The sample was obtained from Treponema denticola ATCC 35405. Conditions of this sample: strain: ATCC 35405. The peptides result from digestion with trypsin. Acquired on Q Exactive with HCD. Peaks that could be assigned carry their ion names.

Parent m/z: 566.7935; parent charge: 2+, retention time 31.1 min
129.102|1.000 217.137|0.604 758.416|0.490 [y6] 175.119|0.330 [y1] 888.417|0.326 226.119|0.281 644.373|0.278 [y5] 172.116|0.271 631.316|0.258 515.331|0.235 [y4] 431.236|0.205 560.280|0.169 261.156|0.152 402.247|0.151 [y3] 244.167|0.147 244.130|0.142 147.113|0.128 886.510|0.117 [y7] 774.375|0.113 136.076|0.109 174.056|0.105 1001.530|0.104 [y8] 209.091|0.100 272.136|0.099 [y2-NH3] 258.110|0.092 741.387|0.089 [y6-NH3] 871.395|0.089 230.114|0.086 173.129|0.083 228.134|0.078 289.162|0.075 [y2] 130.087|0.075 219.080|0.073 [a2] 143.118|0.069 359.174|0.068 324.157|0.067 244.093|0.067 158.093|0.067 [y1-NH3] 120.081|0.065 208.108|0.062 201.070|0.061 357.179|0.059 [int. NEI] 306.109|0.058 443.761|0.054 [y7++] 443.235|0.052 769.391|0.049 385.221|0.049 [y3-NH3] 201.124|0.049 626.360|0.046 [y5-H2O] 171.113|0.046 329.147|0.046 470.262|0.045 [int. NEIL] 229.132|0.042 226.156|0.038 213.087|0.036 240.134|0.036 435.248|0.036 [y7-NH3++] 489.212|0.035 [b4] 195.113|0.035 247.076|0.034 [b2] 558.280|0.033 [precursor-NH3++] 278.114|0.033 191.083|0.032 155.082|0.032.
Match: MDKNEILNR
Chance of being right: 99%
Formula: C46H81N15O16S; Precursor mass error: +1.6 ppm; Share of listed intensity explained: 31%; Bonds covered: 8 of 8; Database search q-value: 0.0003; Species: Treponema denticola; Precursor neutral mass: 1131.572 Da